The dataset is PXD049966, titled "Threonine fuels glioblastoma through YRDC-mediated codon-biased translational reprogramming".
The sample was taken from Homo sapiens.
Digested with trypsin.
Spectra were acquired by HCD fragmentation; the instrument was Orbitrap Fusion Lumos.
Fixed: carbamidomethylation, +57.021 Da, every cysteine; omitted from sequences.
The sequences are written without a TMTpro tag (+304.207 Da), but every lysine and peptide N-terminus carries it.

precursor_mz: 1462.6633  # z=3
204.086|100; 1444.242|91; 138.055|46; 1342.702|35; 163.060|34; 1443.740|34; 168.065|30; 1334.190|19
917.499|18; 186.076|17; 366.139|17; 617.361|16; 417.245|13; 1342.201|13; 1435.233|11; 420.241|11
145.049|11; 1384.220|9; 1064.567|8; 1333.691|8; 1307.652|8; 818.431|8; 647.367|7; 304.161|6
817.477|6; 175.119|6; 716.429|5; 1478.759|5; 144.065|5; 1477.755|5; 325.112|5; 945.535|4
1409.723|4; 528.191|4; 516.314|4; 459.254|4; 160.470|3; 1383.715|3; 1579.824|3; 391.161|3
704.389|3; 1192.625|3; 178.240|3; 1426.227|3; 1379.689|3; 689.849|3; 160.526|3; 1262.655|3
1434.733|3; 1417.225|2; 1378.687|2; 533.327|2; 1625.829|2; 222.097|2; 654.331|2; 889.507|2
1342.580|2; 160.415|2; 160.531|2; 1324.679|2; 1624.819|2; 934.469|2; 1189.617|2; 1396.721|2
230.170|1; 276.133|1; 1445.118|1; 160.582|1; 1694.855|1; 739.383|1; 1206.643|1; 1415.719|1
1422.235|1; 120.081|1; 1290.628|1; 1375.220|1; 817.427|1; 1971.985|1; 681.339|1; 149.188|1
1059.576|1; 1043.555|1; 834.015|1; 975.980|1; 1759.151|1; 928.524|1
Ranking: {"DLNGNVFQDAVFN[+1702.5813]QTVTVIER": "90%"}
Molecular formula: C176[13C]7H294N32[15N]2O88; Calculated mass: 4384.9751 Da; Bonds covered: 20 of 20; Protein's organism: Homo sapiens; Measured neutral mass: 4384.968 Da
Assigned peaks: 204.086 -> ox HexNAc, 1444.242 -> Y1++ iso1, 138.055 -> ox HexNAc fragment, 1342.702 -> Y0++ iso1, 1443.740 -> Y1++, 168.065 -> ox HexNAc-2H2O, 917.499 -> b6, 186.076 -> ox HexNAc-H2O, 366.139 -> ox HexHexNAc, 617.361 -> y5, 417.245 -> y3, 1342.201 -> Y0++, 420.241 -> b1, 1064.567 -> b7, 1307.652 -> b9, 818.431 -> b5, 647.367 -> b3, 304.161 -> y2, 817.477 -> y7, 175.119 -> y1, 716.429 -> y6, 1478.759 -> b11 iso1, 144.065 -> ox HexNAc fragment, 1477.755 -> b11, 945.535 -> y8, 528.191 -> ox Hex2HexNAc, 516.314 -> y4, 391.161 -> internal FQD, 704.389 -> b4, 1192.625 -> b8, 1379.689 -> b10 iso1, 1378.687 -> b10, 533.327 -> b2, 1625.829 -> b12 iso1, 889.507 -> a6, 1624.819 -> b12, 1189.617 -> y10-NH3, 276.133 -> internal FQ, 1206.643 -> y10, 120.081 -> F immonium, 1290.628 -> b9-NH3, 1059.576 -> y9